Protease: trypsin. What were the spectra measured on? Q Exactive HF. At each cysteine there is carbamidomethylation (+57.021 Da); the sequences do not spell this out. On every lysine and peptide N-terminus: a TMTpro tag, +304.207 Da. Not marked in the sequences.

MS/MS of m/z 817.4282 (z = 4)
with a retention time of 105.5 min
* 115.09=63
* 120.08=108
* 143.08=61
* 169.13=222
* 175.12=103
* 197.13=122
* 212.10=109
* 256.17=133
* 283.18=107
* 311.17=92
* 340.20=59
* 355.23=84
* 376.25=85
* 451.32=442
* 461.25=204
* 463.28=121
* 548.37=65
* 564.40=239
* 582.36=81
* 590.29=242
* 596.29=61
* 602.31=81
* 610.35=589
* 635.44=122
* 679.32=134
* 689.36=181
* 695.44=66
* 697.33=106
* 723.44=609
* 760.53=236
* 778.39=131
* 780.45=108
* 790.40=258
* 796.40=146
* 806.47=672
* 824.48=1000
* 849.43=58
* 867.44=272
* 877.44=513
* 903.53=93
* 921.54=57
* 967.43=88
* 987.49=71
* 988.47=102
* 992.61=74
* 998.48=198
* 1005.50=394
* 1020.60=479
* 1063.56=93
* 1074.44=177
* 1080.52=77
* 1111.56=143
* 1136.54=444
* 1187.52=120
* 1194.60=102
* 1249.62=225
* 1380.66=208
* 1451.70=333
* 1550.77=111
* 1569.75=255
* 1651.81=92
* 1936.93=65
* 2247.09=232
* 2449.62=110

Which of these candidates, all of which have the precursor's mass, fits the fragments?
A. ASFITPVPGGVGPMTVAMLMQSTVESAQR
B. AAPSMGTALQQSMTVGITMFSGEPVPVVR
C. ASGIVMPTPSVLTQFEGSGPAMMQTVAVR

A, sequence ASFITPVPGGVGPMTVAMLMQSTVESAQR. How many b and y ions match? 22 for A, 2 for B and 3 for C.

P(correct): 99%
Peak assignments:
m/z 120.08: immonium F
m/z 169.13: internal PV-CO
m/z 175.12: y_1
m/z 197.13: internal PV
m/z 212.10: internal PGG
m/z 311.17: internal VPGG
m/z 376.25: b_1
m/z 461.25: y_4
m/z 463.28: b_2
m/z 582.36: a_3
m/z 590.29: y_5
m/z 610.35: b_3
m/z 689.36: y_6
m/z 695.44: a_4
m/z 723.44: b_4
m/z 790.40: y_7
m/z 806.47: b_5-H2O
m/z 824.48: b_5
m/z 877.44: y_8
m/z 903.53: b_6-H2O
m/z 921.54: b_6
m/z 987.49: y_9-H2O
m/z 988.47: y_9-NH3
m/z 992.61: a_7
m/z 1005.50: y_9
m/z 1020.60: b_7
m/z 1136.54: y_10
m/z 1249.62: y_11
m/z 1380.66: y_12
m/z 1451.70: y_13
m/z 1550.77: y_14
m/z 1651.81: y_15
m/z 1936.93: y_18
m/z 2247.09: y_22